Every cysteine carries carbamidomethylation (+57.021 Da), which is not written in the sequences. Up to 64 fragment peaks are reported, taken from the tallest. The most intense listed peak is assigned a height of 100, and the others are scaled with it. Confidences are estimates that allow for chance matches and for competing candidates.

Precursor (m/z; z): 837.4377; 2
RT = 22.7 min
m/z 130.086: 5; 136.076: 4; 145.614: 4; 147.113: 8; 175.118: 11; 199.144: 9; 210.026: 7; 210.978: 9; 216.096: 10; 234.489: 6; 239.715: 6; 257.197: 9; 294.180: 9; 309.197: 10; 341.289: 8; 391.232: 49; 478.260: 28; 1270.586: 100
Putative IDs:
1. VVNTGSM(+15.99)HALVASPFK	90%
Elemental formula: C74H120N20O22S; Intensity explained: 37%; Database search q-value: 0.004
Fragment ions: y1+ 147.113, y2+ 294.180, y3+ 391.232, y4+ 478.260, b2+ 199.144, y1-NH3+ 130.086

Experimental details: In terms of species, the sample is from Chlamydomonas reinhardtii. The sample: material: cells, membrane-enriched pellet; treatment: UV-B; time: 16 h; medium: High Salt Medium. Proteins were cut into peptides with trypsin. Instrument = Q Exactive HF.